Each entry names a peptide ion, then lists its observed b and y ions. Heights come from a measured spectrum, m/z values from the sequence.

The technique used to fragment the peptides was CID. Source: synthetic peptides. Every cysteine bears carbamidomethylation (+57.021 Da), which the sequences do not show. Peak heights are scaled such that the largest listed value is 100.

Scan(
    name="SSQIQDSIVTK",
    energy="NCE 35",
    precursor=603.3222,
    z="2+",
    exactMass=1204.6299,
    mz=[175.071, 248.160, 303.130, 347.229, 395.719, 416.214, 452.261, 460.313, 516.290, 544.273, 547.345, 559.806, 659.299, 662.372, 746.332, 790.430, 859.416, 903.515, 958.484, 1031.573, 1059.532],
    intensity=[1, 24, 21, 29, 2, 37, 1, 11, 65, 15, 21, 7, 10, 47, 6, 100, 11, 59, 22, 6, 10],
    ion=["b2", "y2", "b3", "y3", "y7++", "b4", "y8++", "y4", "y9++", "b5", "y5", "y10++", "b6", "y6", "b7", "y7", "b8", "y8", "b9", "y9", "b10"]
)

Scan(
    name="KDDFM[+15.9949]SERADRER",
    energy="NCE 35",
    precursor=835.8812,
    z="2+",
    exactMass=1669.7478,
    mz=[304.162, 359.156, 401.718, 460.263, 466.239, 506.225, 575.290, 606.253, 646.327, 653.260, 656.807, 684.304, 714.320, 748.825, 771.834, 802.428, 869.335, 931.470, 1025.436, 1096.473, 1165.538, 1211.500, 1367.601, 1496.643],
    intensity=[3, 1, 1, 17, 1, 1, 1, 1, 1, 2, 30, 4, 100, 26, 12, 6, 5, 1, 2, 1, 1, 25, 4, 10],
    ion=["y2", "b3", "y6++", "y3", "y7++", "b4", "y4", "b10++", "y5", "b5", "y10++", "b11++", "y11++", "b12++", "y12++", "y6", "b7", "y7", "b8", "b9", "y9", "b10", "b11", "b12"]
)

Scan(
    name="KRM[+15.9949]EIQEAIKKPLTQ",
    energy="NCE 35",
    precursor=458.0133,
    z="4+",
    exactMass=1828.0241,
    mz=[143.105, 147.076, 187.765, 225.460, 248.124, 268.146, 281.144, 285.203, 293.682, 311.160, 334.839, 337.686, 343.210, 357.729, 361.208, 385.896, 401.716, 414.271, 415.232, 423.591, 432.239, 449.790, 457.931, 458.261, 466.237, 466.605, 490.282, 501.755, 514.311, 527.976, 558.298, 561.281, 578.340, 586.356, 622.345, 634.882, 674.365, 686.392, 699.404, 714.451, 772.921, 791.461, 802.424, 827.535, 898.572, 931.467, 1002.504, 1027.615, 1115.588, 1243.683],
    intensity=[1, 12, 1, 1, 5, 3, 2, 2, 1, 1, 1, 5, 1, 6, 2, 1, 6, 13, 3, 4, 2, 100, 1, 1, 9, 9, 1, 18, 4, 9, 8, 4, 20, 9, 4, 9, 2, 1, 2, 9, 2, 1, 1, 1, 1, 1, 1, 1, 1, 1],
    ion=["b2++", "y1", "b4+++", "b5+++", "y2", "b6+++", "b4++", "b2", "y5++", "b7+++", "b8+++", "b5++", "y9+++", "y6++", "y3", "y10+++", "b6++", "y7++", "b10+++", "y11+++", "b3", "y8++", "b11+++", "y4", "b7++", "y12+++", "b12+++", "b8++", "y9++", "b13+++", "b9++", "b4", "y10++", "y5", "b10++", "y11++", "b5", "b11++", "y12++", "y6", "y13++", "b13++", "b6", "y7", "y8", "b7", "b8", "y9", "b9", "b10"]
)

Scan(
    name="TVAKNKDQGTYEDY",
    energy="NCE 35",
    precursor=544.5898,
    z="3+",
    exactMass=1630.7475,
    mz=[182.081, 200.631, 201.123, 257.653, 272.160, 297.108, 321.700, 379.214, 400.255, 426.151, 443.243, 471.754, 514.298, 522.278, 559.735, 589.214, 603.809, 616.757, 642.393, 668.331, 680.804, 690.262, 716.323, 725.844, 747.283, 757.420, 765.857, 875.342, 885.479, 990.369, 1043.548, 1118.464, 1232.507],
    intensity=[8, 1, 3, 1, 1, 9, 1, 1, 1, 1, 1, 1, 1, 1, 1, 1, 4, 1, 1, 25, 1, 1, 53, 100, 1, 1, 1, 1, 1, 1, 1, 1, 1],
    ion=["y1", "b4++", "b2", "b5++", "b3", "y2", "b6++", "b7++", "b4", "y3", "b8++", "b9++", "b5", "b10++", "y9++", "y4", "b11++", "y10++", "b6", "b12++", "y11++", "y5", "y12++", "b13++", "y6", "b7", "y13++", "y7", "b8", "y8", "b10", "y9", "y10"]
)

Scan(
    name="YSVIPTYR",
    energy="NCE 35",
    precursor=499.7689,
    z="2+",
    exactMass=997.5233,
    mz=[175.119, 251.103, 268.645, 325.187, 338.182, 350.171, 374.721, 418.237, 439.230, 463.255, 536.283, 560.308, 649.367, 661.356, 748.435, 824.419, 835.467],
    intensity=[1, 10, 2, 1, 1, 12, 1, 1, 1, 43, 100, 1, 26, 1, 26, 1, 3],
    ion=["y1", "b2", "y4++", "y5++", "y2", "b3", "y6++", "y7++", "y3", "b4", "y4", "b5", "y5", "b6", "y6", "b7", "y7"]
)

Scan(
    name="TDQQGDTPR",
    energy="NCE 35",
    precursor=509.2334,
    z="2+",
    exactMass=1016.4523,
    mz=[175.119, 272.172, 273.138, 345.140, 373.219, 401.196, 458.710, 473.199, 530.221, 545.268, 645.247, 673.326, 746.295, 801.385, 843.348, 916.412],
    intensity=[19, 100, 6, 20, 77, 80, 25, 87, 23, 81, 63, 61, 19, 30, 11, 5],
    ion=["y1", "y2", "y5++", "b3", "y3", "y7++", "y8++", "b4", "b5", "y5", "b6", "y6", "b7", "y7", "b8", "y8"]
)

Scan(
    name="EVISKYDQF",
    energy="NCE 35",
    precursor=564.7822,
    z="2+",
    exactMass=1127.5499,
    mz=[166.086, 229.118, 279.168, 294.145, 342.202, 360.700, 394.185, 409.172, 429.234, 450.727, 482.243, 500.261, 557.329, 572.235, 700.330, 720.393, 787.362, 835.420, 900.446, 963.478, 999.515],
    intensity=[21, 22, 1, 14, 10, 1, 2, 12, 4, 61, 21, 2, 5, 14, 25, 4, 100, 8, 53, 17, 1],
    ion=["y1", "b2", "b5++", "y2", "b3", "b6++", "y6++", "y3", "b4", "y7++", "b8++", "y8++", "b5", "y4", "y5", "b6", "y6", "b7", "y7", "b8", "y8"]
)

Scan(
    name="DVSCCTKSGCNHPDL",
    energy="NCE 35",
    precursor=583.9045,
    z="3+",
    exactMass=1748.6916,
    mz=[215.103, 241.124, 247.129, 298.145, 302.135, 344.182, 378.161, 406.671, 426.173, 450.187, 462.165, 469.689, 481.241, 498.200, 514.235, 578.215, 622.196, 644.774, 703.766, 723.244, 724.789, 752.292, 755.314, 768.305, 809.806, 812.336, 817.840, 851.339, 899.368, 938.371, 995.392, 1027.463, 1269.466],
    intensity=[6, 1, 1, 1, 1, 2, 1, 1, 3, 1, 1, 7, 1, 2, 3, 5, 1, 3, 3, 1, 9, 7, 3, 100, 12, 2, 1, 1, 2, 2, 1, 1, 1],
    ion=["b2", "y4++", "y2", "y5++", "b3", "y3", "y6++", "y7++", "b7++", "y8++", "b4", "b8++", "y4", "b9++", "y9++", "b10++", "b5", "y11++", "b12++", "b6", "y12++", "b13++", "y6", "y13++", "b14++", "y7", "y14++", "b7", "y8", "b8", "b9", "y9", "b11"]
)

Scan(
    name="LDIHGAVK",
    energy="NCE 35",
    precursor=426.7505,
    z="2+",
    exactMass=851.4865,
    mz=[147.113, 229.118, 240.134, 246.181, 256.153, 304.164, 312.695, 317.218, 342.202, 370.208, 374.240, 479.261, 511.299, 536.283, 607.320, 624.383, 706.388, 739.410],
    intensity=[8, 18, 1, 4, 7, 2, 100, 2, 3, 29, 33, 13, 46, 1, 6, 51, 26, 18],
    ion=["y1", "b2", "b4++", "y2", "y5++", "b6++", "y6++", "y3", "b3", "y7++", "y4", "b4", "y5", "b5", "b6", "y6", "b7", "y7"]
)